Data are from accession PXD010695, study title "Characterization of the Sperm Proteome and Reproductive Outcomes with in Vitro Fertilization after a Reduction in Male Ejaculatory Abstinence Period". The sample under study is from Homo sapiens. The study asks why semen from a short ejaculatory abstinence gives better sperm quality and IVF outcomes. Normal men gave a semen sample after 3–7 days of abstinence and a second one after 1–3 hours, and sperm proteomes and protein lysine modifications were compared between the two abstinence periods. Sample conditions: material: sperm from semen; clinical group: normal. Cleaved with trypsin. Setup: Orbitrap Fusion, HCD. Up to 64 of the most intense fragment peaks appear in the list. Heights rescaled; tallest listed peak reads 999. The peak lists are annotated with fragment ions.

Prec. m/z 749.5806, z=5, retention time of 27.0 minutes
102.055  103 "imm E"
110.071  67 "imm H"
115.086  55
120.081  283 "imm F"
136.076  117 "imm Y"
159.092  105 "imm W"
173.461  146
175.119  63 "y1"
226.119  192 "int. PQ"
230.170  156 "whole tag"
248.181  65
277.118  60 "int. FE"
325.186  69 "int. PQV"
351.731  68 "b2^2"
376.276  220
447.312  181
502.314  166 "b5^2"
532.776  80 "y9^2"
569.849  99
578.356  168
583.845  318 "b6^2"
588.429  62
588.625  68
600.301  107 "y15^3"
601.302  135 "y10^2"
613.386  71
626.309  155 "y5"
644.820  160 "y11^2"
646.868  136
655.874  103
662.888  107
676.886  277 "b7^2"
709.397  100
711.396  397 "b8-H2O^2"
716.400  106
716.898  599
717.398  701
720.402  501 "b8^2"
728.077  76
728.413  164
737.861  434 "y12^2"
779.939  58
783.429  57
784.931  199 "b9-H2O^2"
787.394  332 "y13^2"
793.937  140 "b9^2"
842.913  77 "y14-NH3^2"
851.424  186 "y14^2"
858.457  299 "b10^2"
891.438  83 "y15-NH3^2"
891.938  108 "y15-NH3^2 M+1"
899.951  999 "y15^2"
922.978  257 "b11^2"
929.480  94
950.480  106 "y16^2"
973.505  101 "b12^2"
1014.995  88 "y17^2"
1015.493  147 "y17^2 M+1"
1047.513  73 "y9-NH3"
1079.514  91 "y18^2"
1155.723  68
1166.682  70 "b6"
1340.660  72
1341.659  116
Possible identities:
1. [+229.1629]-K[+229.1629]DSLTYWSFEETPQVWSHGPQRPPC[+57.0215]PR | 99%
Modified residues: a TMT 6/10/11-plex tag on the N-terminus, a TMT 6/10/11-plex tag on K1 and carbamidomethylation on C25; Molecular formula: C164[13C]8H253N43[15N]2O47S; Mass error: -1.4 ppm; Backbone bonds with an ion: 17 of 26; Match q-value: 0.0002; Neutral mass: 3742.867 Da